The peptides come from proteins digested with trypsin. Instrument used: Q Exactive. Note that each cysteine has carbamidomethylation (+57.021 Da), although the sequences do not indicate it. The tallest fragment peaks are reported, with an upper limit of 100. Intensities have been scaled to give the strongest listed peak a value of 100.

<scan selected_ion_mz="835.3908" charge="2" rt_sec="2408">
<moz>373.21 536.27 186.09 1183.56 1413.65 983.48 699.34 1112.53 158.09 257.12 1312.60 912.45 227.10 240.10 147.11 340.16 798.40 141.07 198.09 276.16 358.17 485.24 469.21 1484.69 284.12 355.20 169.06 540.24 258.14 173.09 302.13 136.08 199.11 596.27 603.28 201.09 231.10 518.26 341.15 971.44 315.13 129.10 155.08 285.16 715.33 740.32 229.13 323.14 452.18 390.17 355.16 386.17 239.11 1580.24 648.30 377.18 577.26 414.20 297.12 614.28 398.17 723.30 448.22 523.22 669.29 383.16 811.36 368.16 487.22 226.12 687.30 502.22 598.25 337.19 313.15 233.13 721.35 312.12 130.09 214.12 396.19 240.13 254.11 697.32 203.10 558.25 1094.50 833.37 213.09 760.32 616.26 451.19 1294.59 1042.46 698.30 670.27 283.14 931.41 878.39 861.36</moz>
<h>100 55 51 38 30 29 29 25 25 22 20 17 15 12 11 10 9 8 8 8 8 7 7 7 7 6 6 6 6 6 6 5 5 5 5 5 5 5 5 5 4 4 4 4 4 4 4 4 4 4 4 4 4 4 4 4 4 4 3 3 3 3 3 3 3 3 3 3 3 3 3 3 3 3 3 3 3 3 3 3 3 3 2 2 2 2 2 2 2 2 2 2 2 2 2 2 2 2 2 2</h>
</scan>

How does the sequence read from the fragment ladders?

The uncharged mass of the precursor at m/z 835.3908 (2+) is 1668.767 Da.

The y series is read from the C-terminus and starts from water plus a proton (19.018):
y1 147.11: +128.09 = K
y2 276.16: +129.05 = E
y3 373.21: +97.05 = P
y4 536.27: +163.06 = Y
y5 699.34: +163.07 = Y
y6 798.40: +99.06 = V
y7 912.45: +114.05 = N
y8 983.48: +71.03 = A
y9 1112.53: +129.05 = E
y10 1183.56: +71.03 = A
y11 1312.60: +129.04 = E
y12 1413.65: +101.05 = T
y13 1484.69: +71.04 = A
How far from the last y ion to MH+? 185.08 = a gap consistent with A + N, or G + Q

From a start of one proton (1.007), the b ions read from the N-terminal end:
b2 186.09: +185.08 = a gap consistent with A + N, or G + Q
b3 257.12: +71.03 = A
b4 358.17: +101.05 = T
b5 487.22: +129.05 = E
b6 558.25: +71.03 = A
b7 687.30: +129.05 = E
b(n) 971.44: +284.14 = a gap consistent with F + H, or Q + R

Combined: [185.08 Da]ATEAEANVYYPEK. These steps give only the mass of each gap.

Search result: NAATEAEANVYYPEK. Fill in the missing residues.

NA weighs 185.080, for the gap of 185.08.
Calculated mass 1668.763 Da; observed 1668.767 Da.

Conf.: very high
Peak labels: 373.21 y3, 536.27 y4, 186.09 b2, 1183.56 y10, 1413.65 y12, 983.48 y8, 699.34 y5, 1112.53 y9, 158.09 a2, 257.12 b3, 1312.60 y11, 912.45 y7, 227.10 PE internal, 240.10 b3-17, 147.11 y1, 340.16 b4-18, 798.40 y6, 276.16 y2, 358.17 b4, 469.21 b5-18, 1484.69 y13, 284.12 ATE-18 internal, 355.20 y3-18, 169.06 b2-17, 540.24 b6-18, 258.14 y2-18, 173.09 AT internal, 302.13 ATE internal, 136.08 Y immonium, 199.11 PE-28 internal, 201.09 EA internal, 231.10 TE internal, 518.26 y4-18, 341.15 b4-17, 971.44 b10, 315.13 EAN internal, 129.10 y1-18, 155.08 AT-18 internal, 285.16 ANV internal, 740.32 b8-18, 229.13 a3, 390.17 YPE internal, 386.17 AEAN internal, 239.11 b3-18, 377.18 NVY internal, 414.20 EANV internal, 297.12 EAN-18 internal, 448.22 ANVY internal, 669.29 b7-18, 487.22 b5, 687.30 b7, 130.09 y1-17, 214.12 NV internal, 203.10 TE-28 internal, 558.25 b6, 213.09 TE-18 internal, 1294.59 y11-18, 670.27 b7-17